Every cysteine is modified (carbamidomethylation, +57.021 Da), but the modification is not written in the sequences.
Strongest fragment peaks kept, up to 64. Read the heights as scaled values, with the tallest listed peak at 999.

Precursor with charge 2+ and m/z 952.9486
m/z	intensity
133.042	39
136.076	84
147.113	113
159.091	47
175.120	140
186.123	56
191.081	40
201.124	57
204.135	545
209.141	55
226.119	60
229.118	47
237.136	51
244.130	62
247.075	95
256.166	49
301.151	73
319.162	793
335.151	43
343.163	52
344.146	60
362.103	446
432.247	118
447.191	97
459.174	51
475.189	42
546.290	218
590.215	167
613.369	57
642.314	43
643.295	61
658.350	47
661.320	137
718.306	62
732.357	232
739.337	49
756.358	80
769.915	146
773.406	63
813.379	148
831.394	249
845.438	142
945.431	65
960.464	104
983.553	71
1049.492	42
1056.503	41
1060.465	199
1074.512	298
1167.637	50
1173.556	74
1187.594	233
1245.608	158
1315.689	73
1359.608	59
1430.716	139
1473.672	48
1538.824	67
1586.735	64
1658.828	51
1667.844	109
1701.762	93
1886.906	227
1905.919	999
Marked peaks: y1 +K 147.113; y2 +G 204.135; y3 +N[+0.9840] 319.162; y4 +I 432.247; y5 +N 546.290; y6 +D 661.320; y7 +A 732.357; y8 +I 845.438; y9 +D 960.464; y10 +N 1074.512; y11 +L 1187.594; y12 +K 1315.689; y12 2+ 658.350; y13 +D 1430.716; y15 +DL 1658.828; b2 +MD 247.075; b3 +D 362.103; b4 +L 475.189; b5 +D 590.215; b6 +K 718.306; b7 +L 831.394; b8 +N 945.431; b9 +D 1060.465; b10 +I 1173.556; b12 +AD 1359.608; b14 +NI 1586.735; b15 +N[+0.9840] 1701.762; y2-H2O 186.123; y3-H2O 301.151; y10-H2O 1056.503; b7-H2O 813.379; a4 447.191; internal DL-CO 201.124; internal DL 229.118; internal DK 244.130; internal LND 343.163; internal DDL 344.146; internal DDLD 459.174
Call: MDDLDKLNDIADNIN[+0.9840]GK
Confidence: very high
Formula: C78H129N21O32S | Theoretical neutral mass: 1903.8833 Da | Matched intensity: 66% | Bonds covered: 15 of 16 | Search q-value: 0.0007 | Species: Streptomyces rimosus | Order not shown by the fragments: M1-D2

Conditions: Derived from Streptomyces rimosus subsp. rimosus. Experimental condition: material: cells. Proteins were digested with trypsin. The instrument in this experiment was Q Exactive HF. Fragment m/z values are singly charged equivalents where a charge could be assigned, and as recorded otherwise.